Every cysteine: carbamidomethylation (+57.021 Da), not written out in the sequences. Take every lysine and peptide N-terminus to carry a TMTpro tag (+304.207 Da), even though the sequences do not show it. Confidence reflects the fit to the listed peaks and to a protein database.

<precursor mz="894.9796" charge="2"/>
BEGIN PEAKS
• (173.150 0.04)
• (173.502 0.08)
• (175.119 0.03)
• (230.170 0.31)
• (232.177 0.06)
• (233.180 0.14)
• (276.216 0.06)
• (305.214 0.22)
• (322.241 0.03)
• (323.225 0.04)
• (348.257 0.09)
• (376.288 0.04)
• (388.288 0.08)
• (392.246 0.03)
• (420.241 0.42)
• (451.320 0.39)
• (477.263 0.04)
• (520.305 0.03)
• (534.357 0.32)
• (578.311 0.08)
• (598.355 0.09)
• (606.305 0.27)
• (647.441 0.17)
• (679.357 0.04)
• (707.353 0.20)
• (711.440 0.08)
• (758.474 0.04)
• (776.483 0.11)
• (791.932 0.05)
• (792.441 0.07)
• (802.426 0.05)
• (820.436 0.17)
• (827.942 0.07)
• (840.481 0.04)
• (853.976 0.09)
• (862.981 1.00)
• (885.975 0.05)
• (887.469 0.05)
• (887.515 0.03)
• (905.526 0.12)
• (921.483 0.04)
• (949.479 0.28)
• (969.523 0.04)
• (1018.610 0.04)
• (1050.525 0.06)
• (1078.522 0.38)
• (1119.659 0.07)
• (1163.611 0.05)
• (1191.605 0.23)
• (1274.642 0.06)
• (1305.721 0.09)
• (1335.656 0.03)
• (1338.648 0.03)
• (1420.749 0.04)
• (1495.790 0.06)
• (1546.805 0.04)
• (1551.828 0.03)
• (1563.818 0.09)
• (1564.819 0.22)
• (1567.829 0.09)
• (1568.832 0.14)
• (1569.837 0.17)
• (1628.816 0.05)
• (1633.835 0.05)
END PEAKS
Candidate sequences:
* DGETLEELM[Oxidation]K 99%
Calculated monoisotopic mass: 1787.9472 Da
Error: -1.4 ppm
Explained intensity: 70%
Cleavages seen: 9 of 9
Protein match: Plastin-3 (Pls3, Q63598)
Position in protein: 257-266
Species: Rattus norvegicus
Neutral mass: 1787.945 Da
Residues whose order the peaks leave open: none
Matched peaks:
BEGIN PEAKS
• (173.150 0.04) = ?
• (173.502 0.08) = ?
• (175.119 0.03) = ?
• (230.170 0.31) = ?
• (232.177 0.06) = ?
• (233.180 0.14) = ?
• (276.216 0.06) = ?
• (305.214 0.22) = whole tag
• (322.241 0.03) = ?
• (323.225 0.04) = ?
• (348.257 0.09) = ?
• (376.288 0.04) = ?
• (388.288 0.08) = ?
• (392.246 0.03) = a1
• (420.241 0.42) = b1
• (451.320 0.39) = y1
• (477.263 0.04) = b2
• (520.305 0.03) = ?
• (534.357 0.32) = y2-CH4SO
• (578.311 0.08) = a3
• (598.355 0.09) = y2
• (606.305 0.27) = b3
• (647.441 0.17) = y3-CH4SO
• (679.357 0.04) = a4
• (707.353 0.20) = b4
• (711.440 0.08) = y3
• (758.474 0.04) = ?
• (776.483 0.11) = y4-CH4SO
• (791.932 0.05) = ?
• (792.441 0.07) = a5
• (802.426 0.05) = b5-H2O
• (820.436 0.17) = b5
• (827.942 0.07) = ?
• (840.481 0.04) = y4
• (853.976 0.09) = ?
• (862.981 1.00) = precursor-CH4SO 2+
• (885.975 0.05) = precursor-H2O 2+
• (887.469 0.05) = ?
• (887.515 0.03) = ?
• (905.526 0.12) = y5-CH4SO
• (921.483 0.04) = a6
• (949.479 0.28) = b6
• (969.523 0.04) = y5
• (1018.610 0.04) = y6-CH4SO
• (1050.525 0.06) = a7
• (1078.522 0.38) = b7
• (1119.659 0.07) = y7-CH4SO
• (1163.611 0.05) = a8
• (1191.605 0.23) = b8
• (1274.642 0.06) = b9-CH4SO
• (1305.721 0.09) = y9-CH4SO
• (1335.656 0.03) = ?
• (1338.648 0.03) = b9
• (1420.749 0.04) = ?
• (1495.790 0.06) = ?
• (1546.805 0.04) = ?
• (1551.828 0.03) = ?
• (1563.818 0.09) = ?
• (1564.819 0.22) = ?
• (1567.829 0.09) = ?
• (1568.832 0.14) = ?
• (1569.837 0.17) = ?
• (1628.816 0.05) = ?
• (1633.835 0.05) = ?
END PEAKS

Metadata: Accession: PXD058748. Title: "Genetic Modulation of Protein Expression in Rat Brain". Species sampled: Rattus norvegicus. Conditions of this sample: material: whole brain. Protease for the digest: trypsin. Mass spectrometer Orbitrap Fusion, fragmentation HCD.